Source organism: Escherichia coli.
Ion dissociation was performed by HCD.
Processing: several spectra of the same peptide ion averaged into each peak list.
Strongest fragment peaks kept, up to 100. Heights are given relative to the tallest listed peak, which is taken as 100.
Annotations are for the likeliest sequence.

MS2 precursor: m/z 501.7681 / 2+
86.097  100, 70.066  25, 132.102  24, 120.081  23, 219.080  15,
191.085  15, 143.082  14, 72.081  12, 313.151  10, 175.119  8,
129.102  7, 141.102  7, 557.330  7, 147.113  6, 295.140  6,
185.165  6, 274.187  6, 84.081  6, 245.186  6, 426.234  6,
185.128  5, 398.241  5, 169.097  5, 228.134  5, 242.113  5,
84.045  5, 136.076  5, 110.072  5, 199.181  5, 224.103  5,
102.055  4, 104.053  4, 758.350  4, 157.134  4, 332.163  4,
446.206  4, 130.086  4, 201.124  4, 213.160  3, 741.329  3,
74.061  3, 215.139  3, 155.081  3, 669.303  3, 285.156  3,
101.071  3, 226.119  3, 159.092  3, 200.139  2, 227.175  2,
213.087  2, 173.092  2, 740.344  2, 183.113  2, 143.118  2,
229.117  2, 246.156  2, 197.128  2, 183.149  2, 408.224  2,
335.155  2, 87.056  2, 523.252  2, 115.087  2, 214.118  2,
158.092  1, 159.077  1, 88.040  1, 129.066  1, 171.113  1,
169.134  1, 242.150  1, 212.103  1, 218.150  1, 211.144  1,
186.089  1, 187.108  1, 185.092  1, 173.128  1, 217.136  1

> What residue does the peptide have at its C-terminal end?
The residue is leucine or isoleucine (L/I).

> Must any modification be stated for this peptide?
The answer is no.

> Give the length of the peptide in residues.
It contains 10 residues.

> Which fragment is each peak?
132.102 y1 +L, 245.186 y2 +L, 557.330 y6, 219.080 b2 +SM, 332.163 b3 +L, 446.206 b4 +N, 758.350 b8, 227.175 y2-H2O, 669.303 b7-H2O, 740.344 b8-H2O, 741.329 b8-NH3, 191.085 a2, 155.081 PG internal, 157.134 AL-CO internal, 159.077 SA internal, 185.128 AL internal, 200.139 LN-CO internal, 212.103 NP internal, 224.103 PGS-H2O internal, 228.134 LN internal, 242.113 PGS internal, 313.151 PGSA internal, 426.234 PGSAL internal, 70.066 immonium P, 86.097 immonium L/I, 87.056 immonium N, 104.053 immonium M

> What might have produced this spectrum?
SMLNPGSALL
Confidence: 0.99

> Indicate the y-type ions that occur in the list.
y1, y2 and y6.

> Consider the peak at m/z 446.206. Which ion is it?
The peak at m/z 446.206 is assigned to b4, which represents the first 4 residues (SMLN), charge 1+.

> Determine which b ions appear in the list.
b2, b3, b4 and b8.